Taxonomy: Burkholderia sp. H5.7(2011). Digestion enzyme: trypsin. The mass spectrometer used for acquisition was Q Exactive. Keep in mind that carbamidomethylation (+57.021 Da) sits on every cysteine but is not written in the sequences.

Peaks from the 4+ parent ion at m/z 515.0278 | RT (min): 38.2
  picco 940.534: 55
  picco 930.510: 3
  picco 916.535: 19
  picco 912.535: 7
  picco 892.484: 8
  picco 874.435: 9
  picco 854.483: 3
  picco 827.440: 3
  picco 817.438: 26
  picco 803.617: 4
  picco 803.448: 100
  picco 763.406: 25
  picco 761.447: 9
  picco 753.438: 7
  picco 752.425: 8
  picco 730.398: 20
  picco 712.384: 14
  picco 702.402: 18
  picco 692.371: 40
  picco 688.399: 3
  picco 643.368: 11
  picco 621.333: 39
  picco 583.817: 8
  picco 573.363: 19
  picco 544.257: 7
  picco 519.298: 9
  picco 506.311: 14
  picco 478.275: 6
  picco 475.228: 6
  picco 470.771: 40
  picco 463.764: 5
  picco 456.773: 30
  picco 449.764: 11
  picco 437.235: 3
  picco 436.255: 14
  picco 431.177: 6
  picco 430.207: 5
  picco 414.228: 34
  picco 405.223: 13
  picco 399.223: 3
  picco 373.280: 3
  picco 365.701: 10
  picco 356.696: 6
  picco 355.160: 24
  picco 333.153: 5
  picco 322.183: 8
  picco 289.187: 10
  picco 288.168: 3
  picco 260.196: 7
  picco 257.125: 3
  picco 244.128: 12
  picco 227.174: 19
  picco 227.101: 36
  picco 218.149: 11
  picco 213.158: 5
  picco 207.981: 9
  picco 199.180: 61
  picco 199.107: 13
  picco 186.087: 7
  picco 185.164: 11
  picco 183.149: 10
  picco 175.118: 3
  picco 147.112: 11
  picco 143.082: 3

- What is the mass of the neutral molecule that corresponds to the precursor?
  With 1.00728 as the proton mass, (m/z − 1.00728) × 4 = 2056.082 Da.

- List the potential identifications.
  IAHIHASPIPEQAAGQFAAK [99%]

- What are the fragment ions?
  147.11 y1+
218.15 y2+
289.19 y3+
436.26 y4+
621.33 y6+
692.37 y7+
763.41 y8+
322.18 b3+
643.37 b6+
730.40 b7+
365.70 b7++
827.44 b8+
414.23 b8++
940.53 b9+
470.77 b9++
519.30 b10++
583.82 b11++
874.44 y9-NH3+
712.38 b7-H2O+
356.70 b7-H2O++
405.22 b8-H2O++
912.54 a9+
143.08 AA internal
186.09 GQ internal
199.11 PE-CO internal
227.10 PE internal
257.13 AGQ internal
333.15 GQF internal
355.16 PEQ internal
437.24 PIPE internal
Probable second peptide in the scan: LLTEAEILK/2 at m/z 515.31, with b2+ 227.17, y2+ 260.20, y3+ 373.28, y5+ 573.36, y6+ 702.40, y7+ 803.45, y8+ 916.54